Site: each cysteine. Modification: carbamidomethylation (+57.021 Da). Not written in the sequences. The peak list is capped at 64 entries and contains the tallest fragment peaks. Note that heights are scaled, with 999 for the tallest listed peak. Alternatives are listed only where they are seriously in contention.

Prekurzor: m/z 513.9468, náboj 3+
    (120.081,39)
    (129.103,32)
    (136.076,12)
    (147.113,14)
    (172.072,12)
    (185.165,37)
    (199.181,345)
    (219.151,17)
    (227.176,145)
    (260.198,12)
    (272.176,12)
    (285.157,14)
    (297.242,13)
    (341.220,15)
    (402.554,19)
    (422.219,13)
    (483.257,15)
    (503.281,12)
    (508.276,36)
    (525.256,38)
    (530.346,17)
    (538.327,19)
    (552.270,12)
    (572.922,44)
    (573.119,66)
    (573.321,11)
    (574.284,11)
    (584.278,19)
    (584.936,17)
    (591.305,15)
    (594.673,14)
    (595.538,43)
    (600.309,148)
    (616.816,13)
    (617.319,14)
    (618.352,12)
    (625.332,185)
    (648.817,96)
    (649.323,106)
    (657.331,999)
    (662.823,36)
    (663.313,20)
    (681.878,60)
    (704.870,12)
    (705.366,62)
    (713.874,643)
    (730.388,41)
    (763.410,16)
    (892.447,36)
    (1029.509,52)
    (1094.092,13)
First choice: ILNGLHEEM[+15.9949]LNLK
Estimated probability: 0.99
Formula: C67H114N18O21S
Theoretical neutral mass: 1538.8127 Da
Protein match: Ubiquitin carboxyl-terminal hydrolase 10 (USP10, Q14694)
Residues: 531-543
Residues the ladder does not order: G4-L5, E8-N11
Explained peaks:
    (120.081,39) ?
    (129.103,32) y1-H2O
    (136.076,12) ?
    (147.113,14) y1
    (172.072,12) int(NG)
    (185.165,37) ?
    (199.181,345) a2
    (219.151,17) ?
    (227.176,145) b2
    (260.198,12) y2
    (272.176,12) ?
    (285.157,14) int(LNG)
    (297.242,13) ?
    (341.220,15) b3
    (402.554,19) ?
    (422.219,13) int(NGLH)
    (483.257,15) ?
    (503.281,12) ?
    (508.276,36) p-NH3+++
    (525.256,38) ?
    (530.346,17) ?
    (538.327,19) ?
    (552.270,12) ?
    (572.922,44) ?
    (573.119,66) ?
    (573.321,11) ?
    (574.284,11) ?
    (584.278,19) ?
    (584.936,17) ?
    (591.305,15) y10-H2O++
    (594.673,14) ?
    (595.538,43) ?
    (600.309,148) y10++
    (616.816,13) ?
    (617.319,14) ?
    (618.352,12) ?
    (625.332,185) y11-CH4SO++
    (648.817,96) y11-NH3++
    (649.323,106) y11-NH3++ 13C
    (657.331,999) y11++
    (662.823,36) ?
    (663.313,20) ?
    (681.878,60) y12-CH4SO++
    (704.870,12) y12-H2O++
    (705.366,62) y12-NH3++
    (713.874,643) y12++
    (730.388,41) ?
    (763.410,16) y6
    (892.447,36) y7
    (1029.509,52) y8
    (1094.092,13) ?

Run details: Taxon: Homo sapiens. Fragmentation type: HCD.